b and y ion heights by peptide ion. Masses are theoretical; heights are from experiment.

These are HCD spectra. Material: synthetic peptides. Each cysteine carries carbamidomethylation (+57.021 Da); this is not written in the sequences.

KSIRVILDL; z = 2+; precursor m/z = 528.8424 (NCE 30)
132.1019 / 27 = y1+, 216.1343 / 4 = b2+
247.1288 / 47 = y2+, 349.2396 / 20 = b6++
360.2129 / 9 = y3+, 405.7816 / 36 = b7++
463.2951 / 100 = b8++, 485.3195 / 3 = b4+
584.3879 / 6 = b5+, 697.4719 / 35 = b6+
728.4665 / 3 = y6+, 810.5560 / 33 = b7+
841.5505 / 16 = y7+, 925.5829 / 37 = b8+
928.5826 / 61 = y8+

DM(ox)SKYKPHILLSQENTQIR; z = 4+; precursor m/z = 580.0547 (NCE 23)
175.1190 / 25 = y1+, 416.2616 / 50 = y3+
477.2551 / 25 = b12+++, 517.3093 / 75 = y4+
519.9413 / 25 = b13+++, 562.9555 / 75 = b14+++
600.9698 / 25 = b15+++, 615.3210 / 25 = b10++
631.3522 / 100 = y5+, 634.6524 / 25 = b16+++
671.8630 / 75 = b11++, 715.3790 / 100 = b12++
760.3948 / 50 = y6+, 779.4083 / 100 = b13++
843.9296 / 50 = b14++

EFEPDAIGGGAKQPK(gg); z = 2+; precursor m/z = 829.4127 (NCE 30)
261.1557 / 8 = y1+, 277.1183 / 14 = b2+
358.2085 / 100 = y2+, 406.1609 / 5 = b3+
486.2671 / 5 = y3+, 520.7960 / 2 = y10++
614.3621 / 6 = y4+, 626.8359 / 37 = y12++
685.3992 / 4 = y5+, 689.2777 / 10 = b6+
691.3572 / 2 = y13++, 742.4206 / 8 = y6+
799.4421 / 13 = y7+, 802.3618 / 6 = b7+
856.4636 / 58 = y8+, 969.5476 / 15 = y9+
1040.5847 / 7 = y10+, 1155.6117 / 3 = y11+
1172.5582 / 2 = b12+, 1252.6644 / 21 = y12+
1300.6168 / 8 = b13+, 1381.7070 / 2 = y13+

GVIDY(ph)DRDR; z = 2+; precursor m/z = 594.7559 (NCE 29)
157.0972 / 19 = b2+, 175.1190 / 25 = y1+
270.1812 / 5 = b3+, 281.1406 / 1 = y4++
290.1459 / 4 = y2+, 385.2082 / 3 = b4+
402.6555 / 51 = y5++, 446.2470 / 16 = y3+
460.1689 / 15 = y6++, 507.7000 / 3 = b8++
516.7109 / 100 = y7++, 561.2739 / 3 = y4+
566.2452 / 15 = y8++, 628.2378 / 1 = b5+
743.2648 / 6 = b6+, 804.3036 / 17 = y5+
899.3658 / 4 = b7+, 919.3306 / 51 = y6+
1014.3928 / 30 = b8+, 1032.4147 / 42 = y7+